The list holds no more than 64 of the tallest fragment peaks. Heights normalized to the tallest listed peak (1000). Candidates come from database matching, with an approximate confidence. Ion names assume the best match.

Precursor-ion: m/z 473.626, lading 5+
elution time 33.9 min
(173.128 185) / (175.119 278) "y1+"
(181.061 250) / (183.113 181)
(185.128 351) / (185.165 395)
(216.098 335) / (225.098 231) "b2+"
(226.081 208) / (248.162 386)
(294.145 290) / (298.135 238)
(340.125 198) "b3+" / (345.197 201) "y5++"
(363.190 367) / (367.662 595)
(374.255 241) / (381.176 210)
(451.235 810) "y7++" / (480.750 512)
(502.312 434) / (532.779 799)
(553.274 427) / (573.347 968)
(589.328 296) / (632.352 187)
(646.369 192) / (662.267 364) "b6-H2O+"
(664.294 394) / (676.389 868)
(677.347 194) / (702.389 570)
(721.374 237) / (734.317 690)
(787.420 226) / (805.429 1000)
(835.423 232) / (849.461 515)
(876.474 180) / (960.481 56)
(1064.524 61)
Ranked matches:
1. HSDPWGRQDQQQPDRPFNR (0.90)
Modifications: none
Molecular formula: C100H146N36O32
Calculated monoisotopic mass: 2363.0904 Da
Intensity explained: 14%
Precursor neutral mass: 2363.094 Da
Order taken from the database: H1-S2, P4-Q12, P13-D14, R15-N18
Further peaks fit a co-eluting peptide: QNLSQFEAQARK, charge 3, m/z 473.92; its peaks: 502.312 -> y4+; 573.347 -> y5+; 702.389 -> y6+; 849.461 -> y7+

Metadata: The sample was obtained from Mus musculus. Sample details: material: nuclear extract; extract: GFP-trap immunoprecipitate. Protease: trypsin. The spectra come from Q Exactive HF-X, and fragmentation was by HCD.